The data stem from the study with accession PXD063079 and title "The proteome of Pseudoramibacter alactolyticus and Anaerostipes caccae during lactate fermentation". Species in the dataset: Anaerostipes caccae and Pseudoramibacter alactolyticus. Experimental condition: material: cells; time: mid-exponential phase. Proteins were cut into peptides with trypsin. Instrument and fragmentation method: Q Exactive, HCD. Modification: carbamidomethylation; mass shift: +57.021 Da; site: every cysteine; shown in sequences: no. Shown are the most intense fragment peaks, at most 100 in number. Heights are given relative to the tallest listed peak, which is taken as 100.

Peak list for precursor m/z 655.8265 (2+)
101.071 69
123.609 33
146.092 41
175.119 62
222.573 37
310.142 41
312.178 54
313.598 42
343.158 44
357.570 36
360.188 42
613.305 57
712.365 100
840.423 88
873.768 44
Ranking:
#1 VDQQQVETAHR (0.99)
Modified residues: none
Calculated mass: 1309.6375 Da
Backbone bonds with an ion: 6 of 10
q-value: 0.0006
Source protein: Hsp20/alpha crystallin family protein (HMP0721_1947, E6MIW2)
Position in protein: 128-138
Stretches of unproven order: V1-Q3, E7-A9
Marked peaks:
101.071 → imm. Q
175.119 → y1
312.178 → y2
343.158 → b3
613.305 → y5
712.365 → y6
840.423 → y7